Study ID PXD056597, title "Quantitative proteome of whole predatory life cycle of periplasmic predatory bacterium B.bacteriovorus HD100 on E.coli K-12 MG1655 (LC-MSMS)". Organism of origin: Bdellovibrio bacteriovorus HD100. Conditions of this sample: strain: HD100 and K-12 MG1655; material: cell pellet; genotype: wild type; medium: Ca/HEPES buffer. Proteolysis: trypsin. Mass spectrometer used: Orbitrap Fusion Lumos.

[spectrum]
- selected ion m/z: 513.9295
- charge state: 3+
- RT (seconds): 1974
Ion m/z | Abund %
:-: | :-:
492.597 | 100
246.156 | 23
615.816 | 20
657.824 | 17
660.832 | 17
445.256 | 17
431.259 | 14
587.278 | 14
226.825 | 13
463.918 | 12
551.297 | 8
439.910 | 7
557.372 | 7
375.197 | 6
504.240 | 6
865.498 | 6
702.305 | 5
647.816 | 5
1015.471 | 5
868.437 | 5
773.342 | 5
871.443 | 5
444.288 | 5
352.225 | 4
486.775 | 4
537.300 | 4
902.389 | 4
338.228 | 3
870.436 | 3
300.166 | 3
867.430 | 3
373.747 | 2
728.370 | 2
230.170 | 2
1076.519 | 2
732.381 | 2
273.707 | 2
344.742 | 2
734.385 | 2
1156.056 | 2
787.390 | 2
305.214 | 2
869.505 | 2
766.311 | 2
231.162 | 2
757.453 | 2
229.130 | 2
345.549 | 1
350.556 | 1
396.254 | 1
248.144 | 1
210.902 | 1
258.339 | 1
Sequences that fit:
1. (+304.21)-RIEADM(+15.99)EEAR (0.99)
Modified residues: a TMTpro tag on the N-terminus and oxidation on M6; Calculated monoisotopic mass: 1538.7683 Da; Matched intensity: 54%; Backbone bonds with an ion: 7 of 9; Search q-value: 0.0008; Source protein: Disulfide interchange protein (Bd0789, Q6MPQ8); Residues: 213-222; Species: Bdellovibrio bacteriovorus; Precursor neutral mass: 1538.767 Da; Order taken from the database: I2-E3, A9-R10
Fragment ions: y_2-NH3 (229.13) | b_1++ (231.16) | y_2 (246.16) | cleaved tag (305.21) | b_3++ (352.23) | y_3 (375.20) | b_5++ (445.26) | prec-CH4SO+++ (492.60) | y_4 (504.24) | b_2-NH3 (557.37) | y_5-CH4SO (587.28) | b_8++ (647.82) | y_6-CH4SO (702.31) | b_4-NH3 (757.45) | y_6 (766.31) | y_7-CH4SO (773.34) | y_8-CH4SO (902.39) | y_9-CH4SO (1015.47)